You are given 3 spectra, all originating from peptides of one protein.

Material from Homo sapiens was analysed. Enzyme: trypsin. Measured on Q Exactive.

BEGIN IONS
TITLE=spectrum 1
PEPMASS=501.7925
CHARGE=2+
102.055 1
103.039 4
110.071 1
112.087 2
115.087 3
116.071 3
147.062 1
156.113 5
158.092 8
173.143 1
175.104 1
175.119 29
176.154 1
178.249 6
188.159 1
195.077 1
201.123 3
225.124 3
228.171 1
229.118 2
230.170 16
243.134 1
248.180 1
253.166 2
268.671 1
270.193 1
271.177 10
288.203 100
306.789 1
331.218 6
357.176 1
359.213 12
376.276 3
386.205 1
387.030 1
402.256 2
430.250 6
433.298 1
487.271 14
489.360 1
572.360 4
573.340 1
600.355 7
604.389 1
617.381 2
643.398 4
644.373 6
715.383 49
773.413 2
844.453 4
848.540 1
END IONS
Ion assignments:
102.06 immonium E
112.09 immonium R-17
158.09 y1-17
175.12 y1
201.12 int(LD-28)
229.12 int(LD)
230.17 tag ion
270.19 y2-18
271.18 y2-17
288.20 y2
331.22 a1
357.18 int(AGLD)
359.21 b1
386.21 y3-17
402.26 a2
430.25 b2
487.27 b3
572.36 a4
573.34 y5
600.36 b4
644.37 y6
715.38 b5
Interpretation: (tmt)-EAGLDLR
Est. probability: 0.99
Close rivals: -

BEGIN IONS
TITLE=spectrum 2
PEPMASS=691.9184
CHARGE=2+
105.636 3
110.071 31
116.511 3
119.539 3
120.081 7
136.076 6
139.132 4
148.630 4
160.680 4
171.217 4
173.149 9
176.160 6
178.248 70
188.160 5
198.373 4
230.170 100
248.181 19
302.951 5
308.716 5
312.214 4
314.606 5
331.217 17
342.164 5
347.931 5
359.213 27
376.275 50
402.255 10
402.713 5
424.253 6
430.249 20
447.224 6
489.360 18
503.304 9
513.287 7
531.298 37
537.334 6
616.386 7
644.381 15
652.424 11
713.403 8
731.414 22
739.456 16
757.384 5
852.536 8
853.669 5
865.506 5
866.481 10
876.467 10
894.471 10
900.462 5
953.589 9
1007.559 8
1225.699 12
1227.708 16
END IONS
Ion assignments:
136.08 immonium Y
230.17 tag ion
331.22 a1
359.21 b1
376.28 y1
402.26 a2
430.25 b2
489.36 y2
503.30 a3
513.29 b3-18
531.30 b3
616.39 a4
644.38 b4
652.42 y3
713.40 b5-18
731.41 b5
739.46 y4
852.54 y5
866.48 a6
876.47 b6-18
894.47 b6
953.59 y6
1007.56 b7
Interpretation: (tmt)-EATISYIK(tmt)
Est. probability: 0.99
Close rivals: -

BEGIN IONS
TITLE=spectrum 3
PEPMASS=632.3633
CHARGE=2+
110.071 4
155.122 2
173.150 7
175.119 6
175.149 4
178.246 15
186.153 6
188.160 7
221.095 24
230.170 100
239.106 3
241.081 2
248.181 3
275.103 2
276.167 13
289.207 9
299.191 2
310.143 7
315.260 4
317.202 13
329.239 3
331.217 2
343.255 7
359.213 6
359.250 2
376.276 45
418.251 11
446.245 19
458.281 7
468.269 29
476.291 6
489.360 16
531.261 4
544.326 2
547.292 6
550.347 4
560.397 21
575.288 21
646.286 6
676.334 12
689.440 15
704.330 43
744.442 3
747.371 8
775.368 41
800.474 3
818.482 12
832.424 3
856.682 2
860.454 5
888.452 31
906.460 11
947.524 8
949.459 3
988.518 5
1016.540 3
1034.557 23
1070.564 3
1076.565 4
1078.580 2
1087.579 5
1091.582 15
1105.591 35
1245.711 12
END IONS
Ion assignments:
230.17 tag ion
289.21 a1
317.20 b1
359.25 y1-17
376.28 y1
418.25 a2
446.25 b2
489.36 y2
547.29 a3
560.40 y3
575.29 b3
676.33 a4
689.44 y4
704.33 b4
747.37 a5
775.37 b5
800.47 y5-18
818.48 y5
860.45 a6
888.45 b6
947.52 y6
Interpretation: (tmt)-SEEEALK(tmt)
Est. probability: 0.99
Close rivals: -

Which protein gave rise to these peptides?
Phosphatidylinositol 4,5-bisphosphate 3-kinase catalytic subunit beta isoform (PIK3CB, P42338).

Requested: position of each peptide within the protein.
EATISYIK (49-56), EAGLDLR (829-835), SEEEALK (1033-1039).

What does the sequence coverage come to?
Residue count: 22 covered of 1070 total (2%).